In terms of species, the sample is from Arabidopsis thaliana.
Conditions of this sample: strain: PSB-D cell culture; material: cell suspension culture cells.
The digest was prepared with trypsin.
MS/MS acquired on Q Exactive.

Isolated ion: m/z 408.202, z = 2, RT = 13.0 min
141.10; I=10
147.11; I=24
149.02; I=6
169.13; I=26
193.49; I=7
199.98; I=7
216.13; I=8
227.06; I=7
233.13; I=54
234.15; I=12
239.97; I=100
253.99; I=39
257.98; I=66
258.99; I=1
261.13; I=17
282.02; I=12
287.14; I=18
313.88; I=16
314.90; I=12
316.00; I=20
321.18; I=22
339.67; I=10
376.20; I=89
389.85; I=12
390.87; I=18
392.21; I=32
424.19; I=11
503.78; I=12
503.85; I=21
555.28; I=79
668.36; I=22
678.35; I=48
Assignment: M[Oxidation]LYASSK, 0.50; or M[Oxidation]IYASSK, 0.50
Fragment annotation, taking the likeliest candidate: 147.11 y1+ | 216.13 y2-H2O+ | 233.13 a2+ | 234.15 y2+ | 261.13 b2+ | 321.18 y3+ | 376.20 precursor-CH4SO++ | 392.21 y4+ | 424.19 b3+ | 555.28 y5+ | 668.36 y6+